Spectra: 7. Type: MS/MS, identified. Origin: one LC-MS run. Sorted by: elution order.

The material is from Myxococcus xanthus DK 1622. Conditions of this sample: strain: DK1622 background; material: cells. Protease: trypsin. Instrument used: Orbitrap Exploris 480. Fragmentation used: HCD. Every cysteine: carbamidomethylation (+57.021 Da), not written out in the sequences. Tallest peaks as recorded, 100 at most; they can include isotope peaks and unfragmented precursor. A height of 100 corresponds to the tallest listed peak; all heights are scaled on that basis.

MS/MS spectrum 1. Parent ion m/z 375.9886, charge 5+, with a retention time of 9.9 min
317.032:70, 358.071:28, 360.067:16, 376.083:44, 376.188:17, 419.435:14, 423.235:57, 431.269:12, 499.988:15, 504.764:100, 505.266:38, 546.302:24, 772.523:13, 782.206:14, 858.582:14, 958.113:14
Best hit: GALHECSIYGNKDAGKR
Est. probability: 90%
Not ruled out: -
Monoisotopic mass: 1874.9057 Da
Precursor mass error: +0.5 ppm
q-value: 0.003
Order not shown by the fragments: G1-I8, G10-K12, A14-R17
Explained peaks: {"423.24": "y(8)++", "431.27": "y(4)", "504.76": "y(9)++", "505.27": "y(9)++ isotope", "546.30": "y(5)"}

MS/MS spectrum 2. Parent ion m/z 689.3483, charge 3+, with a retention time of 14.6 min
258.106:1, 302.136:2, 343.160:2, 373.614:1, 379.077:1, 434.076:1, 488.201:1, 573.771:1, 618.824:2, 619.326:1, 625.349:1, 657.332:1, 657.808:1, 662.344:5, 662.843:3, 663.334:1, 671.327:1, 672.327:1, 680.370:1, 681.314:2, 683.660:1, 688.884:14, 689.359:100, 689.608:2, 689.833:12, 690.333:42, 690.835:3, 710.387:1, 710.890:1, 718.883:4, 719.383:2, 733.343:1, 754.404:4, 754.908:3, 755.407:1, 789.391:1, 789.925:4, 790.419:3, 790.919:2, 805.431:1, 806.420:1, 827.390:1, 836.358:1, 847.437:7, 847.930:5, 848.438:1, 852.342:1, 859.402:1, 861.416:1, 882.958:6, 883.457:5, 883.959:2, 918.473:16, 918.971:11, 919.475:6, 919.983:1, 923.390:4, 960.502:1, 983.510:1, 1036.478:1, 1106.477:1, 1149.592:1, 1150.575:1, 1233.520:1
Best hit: TEAADAALSPREPAPSQQAR
Est. probability: 90%
Not ruled out: -
Monoisotopic mass: 2065.0188 Da
Precursor mass error: +2.0 ppm
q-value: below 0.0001
Order not shown by the fragments: T1-E2, P10-R20
Explained peaks: {"302.14": "b(3)", "488.20": "b(5)", "618.82": "y(11)++", "619.33": "y(11)++ isotope", "662.34": "y(12)++", "662.84": "y(12)++ isotope", "718.88": "y(13)++", "719.38": "y(13)++ isotope", "754.40": "y(14)++", "754.91": "y(14)++ isotope", "755.41": "y(14)++ 2nd isotope", "789.93": "y(15)++", "847.44": "y(16)++", "882.96": "y(17)++", "883.46": "y(17)++ isotope", "883.96": "y(17)++ 2nd isotope", "918.47": "y(18)++", "918.97": "y(18)++ isotope", "919.48": "y(18)++ 2nd isotope", "919.98": "y(18)++ 3rd isotope"}

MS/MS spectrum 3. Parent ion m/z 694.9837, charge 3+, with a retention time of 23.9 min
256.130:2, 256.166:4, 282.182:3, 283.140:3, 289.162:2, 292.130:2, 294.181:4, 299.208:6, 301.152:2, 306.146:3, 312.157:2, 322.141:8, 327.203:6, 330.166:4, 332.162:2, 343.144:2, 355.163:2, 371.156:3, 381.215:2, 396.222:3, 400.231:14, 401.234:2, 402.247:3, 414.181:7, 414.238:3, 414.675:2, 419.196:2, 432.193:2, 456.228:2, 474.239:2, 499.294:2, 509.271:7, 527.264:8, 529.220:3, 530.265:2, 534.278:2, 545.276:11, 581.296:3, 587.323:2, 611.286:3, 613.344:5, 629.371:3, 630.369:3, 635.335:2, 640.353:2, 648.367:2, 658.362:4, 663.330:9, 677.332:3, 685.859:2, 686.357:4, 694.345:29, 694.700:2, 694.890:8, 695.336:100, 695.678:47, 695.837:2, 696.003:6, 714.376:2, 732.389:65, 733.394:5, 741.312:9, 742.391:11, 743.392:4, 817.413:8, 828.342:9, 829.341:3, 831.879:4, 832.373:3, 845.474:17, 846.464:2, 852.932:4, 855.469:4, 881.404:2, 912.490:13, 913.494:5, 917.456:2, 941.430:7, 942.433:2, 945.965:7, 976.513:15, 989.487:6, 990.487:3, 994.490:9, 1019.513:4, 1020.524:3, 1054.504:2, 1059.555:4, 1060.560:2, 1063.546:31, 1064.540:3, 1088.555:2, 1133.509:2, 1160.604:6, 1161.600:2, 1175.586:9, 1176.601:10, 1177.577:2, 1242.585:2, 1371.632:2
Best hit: TGYVYQEGMILSPDGHCR
Est. probability: 90%
Not ruled out: -
Monoisotopic mass: 2081.9299 Da
Precursor mass error: -0.3 ppm
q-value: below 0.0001
Order not shown by the fragments: T1-Y3, Y5-Q6, G8-M9, P13-D14, G15-R18
Explained peaks: {"322.14": "b(3)", "371.16": "y(6)++", "414.68": "y(7)++", "529.22": "y(4)", "741.31": "y(6)", "828.34": "y(7)", "829.34": "y(7) isotope", "831.88": "y(14)++", "832.37": "y(14)++ isotope", "881.40": "y(15)++", "941.43": "y(8)", "942.43": "y(8) isotope", "1054.50": "y(9)", "1242.59": "y(11)", "1371.63": "y(12)"}
Likely co-fragmented peptide: AAALSMIPTSTGAAK (2+, m/z 695.37): b(4) 327.20, b(5) 414.24, b(6) 545.28, y(7) 635.34, b(7) 658.36, y(8) 732.39, y(9) 845.47, y(10) 976.51, y(11) 1063.55

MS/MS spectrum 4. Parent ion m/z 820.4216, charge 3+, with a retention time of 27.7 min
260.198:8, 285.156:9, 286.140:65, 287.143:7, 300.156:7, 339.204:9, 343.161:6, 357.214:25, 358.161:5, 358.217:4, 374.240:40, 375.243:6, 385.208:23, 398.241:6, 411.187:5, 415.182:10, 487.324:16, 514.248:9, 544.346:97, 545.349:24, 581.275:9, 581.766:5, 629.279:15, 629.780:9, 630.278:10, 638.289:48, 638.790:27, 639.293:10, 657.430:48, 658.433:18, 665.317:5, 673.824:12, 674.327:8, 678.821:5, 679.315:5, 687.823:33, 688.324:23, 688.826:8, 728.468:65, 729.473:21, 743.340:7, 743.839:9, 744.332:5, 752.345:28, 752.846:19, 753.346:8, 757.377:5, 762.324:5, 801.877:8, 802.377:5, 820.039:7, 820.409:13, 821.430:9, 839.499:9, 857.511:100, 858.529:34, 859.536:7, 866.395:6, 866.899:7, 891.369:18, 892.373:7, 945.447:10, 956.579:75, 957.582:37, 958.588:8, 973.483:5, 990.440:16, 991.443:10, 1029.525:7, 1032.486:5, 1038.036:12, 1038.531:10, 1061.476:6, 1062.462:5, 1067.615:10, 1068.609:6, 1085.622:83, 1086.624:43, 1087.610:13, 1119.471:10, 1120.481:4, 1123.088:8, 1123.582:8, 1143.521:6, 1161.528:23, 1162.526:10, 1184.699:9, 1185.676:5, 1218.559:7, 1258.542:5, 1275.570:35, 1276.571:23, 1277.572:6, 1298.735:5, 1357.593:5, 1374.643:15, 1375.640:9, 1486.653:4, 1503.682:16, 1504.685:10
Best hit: VDAVEDKTSSENVEVEALGINLK
Est. probability: 99%
Not ruled out: -
Monoisotopic mass: 2458.2439 Da
Precursor mass error: -0.4 ppm
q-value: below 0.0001
Order not shown by the fragments: V1-D2, T8-S9, L22-K23
Explained peaks: {"260.20": "y(2)", "285.16": "int(GIN)", "286.14": "b(3)", "287.14": "b(3) isotope", "300.16": "int(AVE)", "343.16": "int(ENV)", "357.21": "y(3)-NH3", "358.16": "int(EVE)", "358.22": "y(3)-NH3 isotope", "374.24": "y(3)", "375.24": "y(3) isotope", "385.21": "b(4)", "398.24": "int(LGIN)", "415.18": "int(DAVE)", "487.32": "y(4)", "514.25": "b(5)", "544.35": "y(5)", "545.35": "y(5) isotope", "629.28": "b(6)", "630.28": "b(6) isotope", "638.29": "b(12)++", "638.79": "b(12)++ isotope", "639.29": "b(12)++ 2nd isotope", "657.43": "y(6)", "658.43": "y(6) isotope", "678.82": "b(13)-H2O++", "679.32": "b(13)-NH3++", "687.82": "b(13)++", "688.32": "b(13)++ isotope", "688.83": "b(13)++ 2nd isotope", "728.47": "y(7)", "729.47": "y(7) isotope", "743.34": "b(14)-H2O++", "743.84": "b(14)-NH3++", "752.35": "b(14)++", "752.85": "b(14)++ isotope", "753.35": "b(14)++ 2nd isotope", "757.38": "b(7)", "801.88": "b(15)++", "802.38": "b(15)++ isotope", "839.50": "y(8)-H2O", "857.51": "y(8)", "866.40": "b(16)++", "866.90": "b(16)++ isotope", "945.45": "b(9)", "956.58": "y(9)", "957.58": "y(9) isotope", "958.59": "y(9) 2nd isotope", "1029.53": "y(19)-NH3++", "1032.49": "b(10)", "1038.04": "y(19)++", "1038.53": "y(19)++ isotope", "1067.62": "y(10)-H2O", "1068.61": "y(10)-H2O isotope", "1085.62": "y(10)", "1086.62": "y(10) isotope", "1123.09": "y(21)++", "1123.58": "y(21)++ isotope", "1143.52": "b(11)-H2O", "1161.53": "b(11)", "1162.53": "b(11) isotope", "1184.70": "y(11)", "1258.54": "b(12)-NH3", "1275.57": "b(12)", "1276.57": "b(12) isotope", "1277.57": "b(12) 2nd isotope", "1298.74": "y(12)", "1374.64": "b(13)", "1375.64": "b(13) isotope", "1486.65": "b(14)-NH3", "1503.68": "b(14)", "1504.69": "b(14) isotope"}

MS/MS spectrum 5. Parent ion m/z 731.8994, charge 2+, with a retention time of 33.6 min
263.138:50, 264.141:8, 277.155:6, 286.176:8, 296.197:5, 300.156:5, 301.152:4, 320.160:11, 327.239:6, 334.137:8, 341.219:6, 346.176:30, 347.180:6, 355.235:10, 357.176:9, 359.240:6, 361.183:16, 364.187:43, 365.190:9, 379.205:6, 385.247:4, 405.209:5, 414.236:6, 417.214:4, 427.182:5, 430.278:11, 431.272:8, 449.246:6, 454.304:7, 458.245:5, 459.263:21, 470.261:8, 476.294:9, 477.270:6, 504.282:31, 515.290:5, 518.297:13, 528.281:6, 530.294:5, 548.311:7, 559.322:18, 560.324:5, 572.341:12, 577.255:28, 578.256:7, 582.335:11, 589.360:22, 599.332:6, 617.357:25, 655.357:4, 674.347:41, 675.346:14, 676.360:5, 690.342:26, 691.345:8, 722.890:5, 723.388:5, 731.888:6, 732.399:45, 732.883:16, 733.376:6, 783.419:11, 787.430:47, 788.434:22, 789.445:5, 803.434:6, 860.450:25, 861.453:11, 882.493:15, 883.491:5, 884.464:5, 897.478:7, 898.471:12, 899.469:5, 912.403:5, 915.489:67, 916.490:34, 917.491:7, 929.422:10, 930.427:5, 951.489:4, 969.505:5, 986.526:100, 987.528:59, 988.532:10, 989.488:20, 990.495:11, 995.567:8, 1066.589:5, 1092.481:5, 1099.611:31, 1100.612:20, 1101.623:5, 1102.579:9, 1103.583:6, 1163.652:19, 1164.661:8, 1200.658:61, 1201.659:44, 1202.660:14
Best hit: YVTLAQLDEALAR
Est. probability: 99%
Not ruled out: -
Monoisotopic mass: 1461.7827 Da
Precursor mass error: +1.0 ppm
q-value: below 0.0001
Order not shown by the fragments: Y1-V2, L11-R13
Explained peaks: {"263.14": "b(2)", "264.14": "b(2) isotope", "286.18": "int(TLA)", "346.18": "b(3)-H2O", "347.18": "b(3)-H2O isotope", "357.18": "int(QLD)", "359.24": "y(3)", "364.19": "b(3)", "365.19": "b(3) isotope", "385.25": "int(VTLA)", "414.24": "int(TLAQ)", "430.28": "y(4)", "449.25": "y(8)-H2O++", "458.25": "y(8)++", "459.26": "b(4)-H2O", "477.27": "b(4)", "530.29": "b(5)-H2O", "548.31": "b(5)", "559.32": "y(5)", "560.32": "y(5) isotope", "674.35": "y(6)", "675.35": "y(6) isotope", "676.36": "b(6)", "722.89": "p-H2O++", "723.39": "p-NH3++", "787.43": "y(7)", "788.43": "y(7) isotope", "897.48": "y(8)-H2O", "915.49": "y(8)", "916.49": "y(8) isotope", "917.49": "y(8) 2nd isotope", "969.51": "y(9)-NH3", "986.53": "y(9)", "987.53": "y(9) isotope", "988.53": "y(9) 2nd isotope", "1099.61": "y(10)", "1100.61": "y(10) isotope", "1101.62": "y(10) 2nd isotope", "1200.66": "y(11)", "1201.66": "y(11) isotope", "1202.66": "y(11) 2nd isotope"}
Likely co-fragmented peptide: EVSEIENQYLEGLITDGER (3+, m/z 732.02): y(3) 361.18, y(5) 577.26, y(6) 690.34, y(8) 860.45, b(8) 929.42, y(9) 989.49, b(9) 1092.48, y(10) 1102.58

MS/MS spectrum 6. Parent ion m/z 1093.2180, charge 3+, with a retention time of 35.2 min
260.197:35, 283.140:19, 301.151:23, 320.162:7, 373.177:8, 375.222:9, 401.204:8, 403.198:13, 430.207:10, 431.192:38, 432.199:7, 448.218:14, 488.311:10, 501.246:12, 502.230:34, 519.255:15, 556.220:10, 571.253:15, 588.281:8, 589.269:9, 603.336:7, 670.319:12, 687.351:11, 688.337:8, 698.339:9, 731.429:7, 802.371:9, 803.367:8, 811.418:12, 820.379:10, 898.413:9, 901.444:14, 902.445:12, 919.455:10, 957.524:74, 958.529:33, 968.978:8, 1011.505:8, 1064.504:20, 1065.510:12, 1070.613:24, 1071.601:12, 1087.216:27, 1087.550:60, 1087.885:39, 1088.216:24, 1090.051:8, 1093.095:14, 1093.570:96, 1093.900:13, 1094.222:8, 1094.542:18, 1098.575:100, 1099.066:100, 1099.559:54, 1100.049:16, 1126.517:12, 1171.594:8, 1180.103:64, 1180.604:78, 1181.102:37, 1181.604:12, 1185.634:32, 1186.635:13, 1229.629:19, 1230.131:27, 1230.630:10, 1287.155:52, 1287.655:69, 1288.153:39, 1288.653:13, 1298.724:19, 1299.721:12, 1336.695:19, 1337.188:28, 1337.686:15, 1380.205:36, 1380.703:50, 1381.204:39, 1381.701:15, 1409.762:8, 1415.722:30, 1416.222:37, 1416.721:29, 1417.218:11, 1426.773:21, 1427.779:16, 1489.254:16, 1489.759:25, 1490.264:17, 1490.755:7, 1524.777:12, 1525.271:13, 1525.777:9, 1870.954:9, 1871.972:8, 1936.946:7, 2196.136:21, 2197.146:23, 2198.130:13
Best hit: QTAFASVDVYPEVDDTIQIDIPEKDIDLK
Est. probability: 99%
Not ruled out: -
Monoisotopic mass: 3276.6289 Da
Precursor mass error: +1.0 ppm
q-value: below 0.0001
Order not shown by the fragments: Q1-T2, P11-V13, D14-I17, P22-E23, L28-K29
Explained peaks: {"260.20": "y(2)", "283.14": "b(3)-H2O", "301.15": "b(3)", "320.16": "int(TAF)", "375.22": "y(3)", "401.20": "int(SVDV)", "430.21": "b(4)-H2O", "431.19": "b(4)-NH3", "432.20": "b(4)-NH3 isotope", "448.22": "b(4)", "488.31": "y(4)", "501.25": "b(5)-H2O", "502.23": "b(5)-NH3", "519.26": "b(5)", "588.28": "b(6)-H2O", "589.27": "b(6)-NH3", "603.34": "y(5)", "687.35": "b(7)-H2O", "688.34": "b(7)-NH3", "698.34": "int(PEKDID)", "731.43": "y(6)", "802.37": "b(8)-H2O", "820.38": "b(8)", "901.44": "b(9)-H2O", "902.45": "b(9)-H2O isotope", "919.46": "b(9)", "957.52": "y(8)", "958.53": "y(8) isotope", "1064.50": "b(10)-H2O", "1065.51": "b(10)-H2O isotope", "1070.61": "y(9)", "1087.22": "p-H2O+++", "1087.55": "p-NH3+++", "1087.89": "p-NH3+++ isotope", "1088.22": "p-NH3+++ 2nd isotope", "1090.05": "y(19)-NH3++", "1098.58": "y(19)++", "1171.59": "y(20)-NH3++", "1180.10": "y(20)++", "1180.60": "y(20)++ isotope", "1181.10": "y(20)++ 2nd isotope", "1181.60": "y(20)++ 3rd isotope", "1185.63": "y(10)", "1186.64": "y(10) isotope", "1229.63": "y(21)++", "1230.13": "y(21)++ isotope", "1230.63": "y(21)++ 2nd isotope", "1287.16": "y(22)++", "1287.66": "y(22)++ isotope", "1288.15": "y(22)++ 2nd isotope", "1288.65": "y(22)++ 3rd isotope", "1298.72": "y(11)", "1299.72": "y(11) isotope", "1336.70": "y(23)++", "1337.19": "y(23)++ isotope", "1337.69": "y(23)++ 2nd isotope", "1380.21": "y(24)++", "1380.70": "y(24)++ isotope", "1381.20": "y(24)++ 2nd isotope", "1381.70": "y(24)++ 3rd isotope", "1409.76": "y(12)-NH3", "1415.72": "y(25)++", "1416.22": "y(25)++ isotope", "1416.72": "y(25)++ 2nd isotope", "1417.22": "y(25)++ 3rd isotope", "1426.77": "y(12)", "1427.78": "y(12) isotope", "1489.25": "y(26)++", "1489.76": "y(26)++ isotope", "1490.26": "y(26)++ 2nd isotope", "1490.76": "y(26)++ 3rd isotope", "1524.78": "y(27)++", "1525.27": "y(27)++ isotope", "1525.78": "y(27)++ 2nd isotope", "1870.95": "y(16)", "1871.97": "y(16) isotope", "2196.14": "y(19)", "2197.15": "y(19) isotope"}

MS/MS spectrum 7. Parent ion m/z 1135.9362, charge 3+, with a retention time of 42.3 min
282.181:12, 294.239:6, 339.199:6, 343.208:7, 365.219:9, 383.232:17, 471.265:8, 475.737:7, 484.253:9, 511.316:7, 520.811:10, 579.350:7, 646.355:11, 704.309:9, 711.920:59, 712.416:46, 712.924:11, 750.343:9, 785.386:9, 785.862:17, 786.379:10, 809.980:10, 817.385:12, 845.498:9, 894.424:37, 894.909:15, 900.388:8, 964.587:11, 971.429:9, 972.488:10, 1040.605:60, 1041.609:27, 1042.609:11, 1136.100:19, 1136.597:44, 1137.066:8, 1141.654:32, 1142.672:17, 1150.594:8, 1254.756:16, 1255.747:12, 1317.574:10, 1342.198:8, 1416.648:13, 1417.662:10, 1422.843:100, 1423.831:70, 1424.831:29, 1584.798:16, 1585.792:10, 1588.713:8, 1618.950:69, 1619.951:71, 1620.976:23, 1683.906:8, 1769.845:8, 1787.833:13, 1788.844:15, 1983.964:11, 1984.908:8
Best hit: LGSETDTLDAEGQVTAQAPVPALTPALIESALAR
Est. probability: 90%
Not ruled out: -
Monoisotopic mass: 3404.7675 Da
Precursor mass error: +5.7 ppm
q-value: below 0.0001
Order not shown by the fragments: L1-T7, D9-Q13, T15-A16, P19-V20, P21-A22, P25-I28, E29-R34
Explained peaks: {"282.18": "int(PAL)", "365.22": "int(APVP)", "383.23": "int(PALT)", "520.81": "y(10)++", "579.35": "int(PVPALT)", "646.36": "y(6)", "704.31": "b(7)", "711.92": "y(14)++", "712.42": "y(14)++ isotope", "712.92": "y(14)++ 2nd isotope", "809.98": "y(16)++", "817.39": "b(8)", "845.50": "y(17)++", "1040.61": "y(10)", "1041.61": "y(10) isotope", "1042.61": "y(10) 2nd isotope", "1141.65": "y(11)", "1254.76": "y(12)", "1317.57": "b(13)", "1416.65": "b(14)", "1417.66": "b(14) isotope", "1422.84": "y(14)", "1588.71": "b(16)", "1618.95": "y(16)", "1619.95": "y(16) isotope", "1769.85": "b(18)-H2O", "1787.83": "b(18)", "1788.84": "b(18) isotope", "1983.96": "b(20)"}